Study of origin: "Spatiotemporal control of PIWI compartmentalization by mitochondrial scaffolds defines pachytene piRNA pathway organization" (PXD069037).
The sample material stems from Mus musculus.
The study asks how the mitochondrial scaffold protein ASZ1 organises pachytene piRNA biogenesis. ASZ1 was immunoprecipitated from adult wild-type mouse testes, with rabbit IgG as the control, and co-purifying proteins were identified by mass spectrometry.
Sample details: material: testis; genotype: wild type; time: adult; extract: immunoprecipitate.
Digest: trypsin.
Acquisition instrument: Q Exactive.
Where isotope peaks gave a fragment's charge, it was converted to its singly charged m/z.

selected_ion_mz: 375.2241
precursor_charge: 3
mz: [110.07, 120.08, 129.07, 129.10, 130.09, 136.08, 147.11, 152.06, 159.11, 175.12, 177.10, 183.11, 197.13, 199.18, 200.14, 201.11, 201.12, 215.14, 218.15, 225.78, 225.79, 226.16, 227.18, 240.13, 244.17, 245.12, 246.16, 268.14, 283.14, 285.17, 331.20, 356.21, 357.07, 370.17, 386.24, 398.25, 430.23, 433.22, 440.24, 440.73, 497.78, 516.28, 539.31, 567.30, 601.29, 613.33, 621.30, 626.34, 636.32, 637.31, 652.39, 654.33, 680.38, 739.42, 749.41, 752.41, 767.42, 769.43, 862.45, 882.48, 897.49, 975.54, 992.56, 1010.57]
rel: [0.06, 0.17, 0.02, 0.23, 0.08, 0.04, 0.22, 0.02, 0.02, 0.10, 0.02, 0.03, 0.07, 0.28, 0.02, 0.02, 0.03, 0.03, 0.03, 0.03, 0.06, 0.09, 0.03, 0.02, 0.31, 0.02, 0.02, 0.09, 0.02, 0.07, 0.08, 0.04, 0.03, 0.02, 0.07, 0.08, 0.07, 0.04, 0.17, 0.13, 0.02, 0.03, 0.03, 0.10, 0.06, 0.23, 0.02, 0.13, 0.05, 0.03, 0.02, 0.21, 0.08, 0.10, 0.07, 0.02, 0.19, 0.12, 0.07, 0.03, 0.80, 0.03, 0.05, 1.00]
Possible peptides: {"LLQRPGQSPK": 0.99}
Formula: C49H86N16O14 | Error: -0.4 ppm | Matched intensity: 62% | Backbone bonds with an ion: 8 of 9 | Stretches of unproven order: G6-Q7
Fragment annotation:
- 147.11: y1
- 244.17: y2
- 331.20: y3
- 516.28: y5
- 613.33: y6
- 769.43: y7
- 897.49: y8
- 1010.57: y9
- 227.18: b2
- 129.10: y1-18
- 130.09: y1-17
- 226.16: y2-18
- 752.41: y7-17
- 440.24: y8-18^2+
- 440.73: y8-17^2+
- 992.56: y9-18
- 199.18: a2
- 283.14: internal-PGQ
- 285.17: internal-QR
- 370.17: internal-PGQS
- 398.25: internal-LQR